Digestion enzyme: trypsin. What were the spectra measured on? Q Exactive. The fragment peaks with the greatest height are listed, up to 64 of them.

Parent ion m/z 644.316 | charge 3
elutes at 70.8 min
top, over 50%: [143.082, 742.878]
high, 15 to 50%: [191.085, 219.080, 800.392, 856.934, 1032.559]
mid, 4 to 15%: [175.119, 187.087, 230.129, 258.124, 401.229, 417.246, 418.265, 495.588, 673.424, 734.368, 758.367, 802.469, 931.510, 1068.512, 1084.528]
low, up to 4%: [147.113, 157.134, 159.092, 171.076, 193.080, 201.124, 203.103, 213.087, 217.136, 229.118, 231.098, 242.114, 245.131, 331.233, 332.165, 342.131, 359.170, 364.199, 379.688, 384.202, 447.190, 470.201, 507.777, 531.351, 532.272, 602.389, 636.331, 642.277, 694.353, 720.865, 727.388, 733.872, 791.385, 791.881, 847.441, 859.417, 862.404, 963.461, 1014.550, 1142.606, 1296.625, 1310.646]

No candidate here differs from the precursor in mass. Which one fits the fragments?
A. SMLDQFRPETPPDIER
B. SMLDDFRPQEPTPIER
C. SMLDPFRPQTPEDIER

SMLDPFRPQTPEDIER, listed as C.

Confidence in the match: confident, 99%
Assigned peaks: 742.878 -> y12(2+), 191.085 -> a2, 219.080 -> b2, 856.934 -> y14(2+), 800.392 -> y13(2+), 258.124 -> y4-NH3(2+), 417.246 -> y3, 175.119 -> y1, 1084.528 -> y9, 758.367 -> y6, 734.368 -> y12-NH3(2+), 401.229 -> internal PFR, 694.353 -> y11(2+), 217.136 -> internal ML-CO, 532.272 -> y4, 379.688 -> y6(2+), 332.165 -> b3, 447.190 -> b4, 229.118 -> internal LD, 733.872 -> y12-H2O(2+), 791.881 -> y13-NH3(2+), 201.124 -> internal LD-CO, 727.388 -> internal PFRPQT, 213.087 -> internal DP, 859.417 -> y7, 791.385 -> y13-H2O(2+), 342.131 -> internal PED, 245.131 -> internal ML